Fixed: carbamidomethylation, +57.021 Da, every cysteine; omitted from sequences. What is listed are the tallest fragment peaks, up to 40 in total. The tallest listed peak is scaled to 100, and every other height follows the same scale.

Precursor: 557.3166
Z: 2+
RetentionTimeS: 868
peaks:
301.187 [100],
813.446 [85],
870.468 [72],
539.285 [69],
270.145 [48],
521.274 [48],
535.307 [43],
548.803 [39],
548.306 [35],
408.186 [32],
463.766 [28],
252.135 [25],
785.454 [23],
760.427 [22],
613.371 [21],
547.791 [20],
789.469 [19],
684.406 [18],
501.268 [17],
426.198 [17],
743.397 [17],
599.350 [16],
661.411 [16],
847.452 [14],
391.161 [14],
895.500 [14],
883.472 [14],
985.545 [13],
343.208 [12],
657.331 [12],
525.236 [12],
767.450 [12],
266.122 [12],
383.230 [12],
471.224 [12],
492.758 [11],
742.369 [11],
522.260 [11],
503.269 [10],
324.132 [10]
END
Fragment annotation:
- y_3, 301.187
- y_5, 501.268
- y_7, 743.397
- b_5, 613.371
- b_6, 684.406
- b_7, 813.446
- b_8, 870.468
- a_7, 785.454
- precursor-H2O²⁺, 548.306
- precursor-NH3²⁺, 548.803
Plausible peptides:
#1 TLRIEAEGPK 99%
Mods: none
Calculated mass: 1112.6190 Da
Error: -0.3 ppm
Matched intensity: 41%
Protein: DNA-directed RNA polymerase subunit alpha (rpoA, Q1D748)
Organism: Myxococcus xanthus

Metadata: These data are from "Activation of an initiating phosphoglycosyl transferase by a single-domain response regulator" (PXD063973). In terms of species, the sample is from Myxococcus xanthus DK 1622. Sample conditions: strain: DK1622 background; material: cells. Proteolytic enzyme: trypsin. Spectra were acquired by HCD fragmentation; the instrument was Orbitrap Exploris 480.